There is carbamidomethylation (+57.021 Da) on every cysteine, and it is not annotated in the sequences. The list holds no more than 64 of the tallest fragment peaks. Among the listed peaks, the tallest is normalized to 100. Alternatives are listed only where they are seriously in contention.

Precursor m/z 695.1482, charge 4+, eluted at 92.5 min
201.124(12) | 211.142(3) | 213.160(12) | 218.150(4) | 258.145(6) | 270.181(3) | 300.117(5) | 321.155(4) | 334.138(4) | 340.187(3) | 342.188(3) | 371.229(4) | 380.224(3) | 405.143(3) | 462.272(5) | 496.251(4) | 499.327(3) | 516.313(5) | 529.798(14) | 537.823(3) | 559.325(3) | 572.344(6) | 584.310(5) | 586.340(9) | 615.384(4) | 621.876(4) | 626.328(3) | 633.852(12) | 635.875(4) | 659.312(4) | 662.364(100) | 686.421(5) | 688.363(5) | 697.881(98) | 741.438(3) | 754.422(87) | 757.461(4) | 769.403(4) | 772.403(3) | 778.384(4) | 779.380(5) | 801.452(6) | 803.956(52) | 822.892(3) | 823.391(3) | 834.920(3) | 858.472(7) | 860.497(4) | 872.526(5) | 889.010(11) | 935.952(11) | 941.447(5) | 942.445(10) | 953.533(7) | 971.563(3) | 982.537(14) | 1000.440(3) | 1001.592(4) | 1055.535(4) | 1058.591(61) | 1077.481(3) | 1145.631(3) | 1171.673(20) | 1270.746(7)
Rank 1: SLGLKYPLEGIVIAGGARPIIYGTYR
Est. probability: 99%
Matched intensity: 79%
Backbone bonds with an ion: 17 of 25
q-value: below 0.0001
From protein: Aminotransferase, class I (MXAN_0531, Q1DEX3)
Location: 102-127
Organism: Myxococcus xanthus
Precursor neutral mass: 2776.564 Da
Fragment assignments:
m/z 201.124: b2
m/z 213.160: int. IV
m/z 258.145: b3
m/z 270.181: int. GIV
m/z 321.155: y2-NH3
m/z 340.187: int. PLE
m/z 342.188: int. GGAR
m/z 371.229: b4
m/z 380.224: b7^2+
m/z 462.272: int. GLKY
m/z 496.251: y4
m/z 499.327: b5
m/z 529.798: b10^2+
m/z 586.340: b11^2+
m/z 633.852: y11^2+
m/z 635.875: b12^2+
m/z 659.312: y5
m/z 662.364: y12^2+
m/z 697.881: y13^2+
m/z 754.422: y14^2+
m/z 772.403: y6
m/z 803.956: y15^2+
m/z 860.497: y16^2+
m/z 872.526: b8
m/z 889.010: y17^2+
m/z 953.533: y18^2+
m/z 982.537: y8
m/z 1058.591: b10
m/z 1171.673: b11
m/z 1270.746: b12

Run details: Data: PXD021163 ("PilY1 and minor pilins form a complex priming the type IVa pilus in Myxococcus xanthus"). Sample source (organism): Myxococcus xanthus DK 1622. Experimental condition: strain: DK1622 derivative. Protein cleavage by trypsin. Mass spectrometer used: Q Exactive.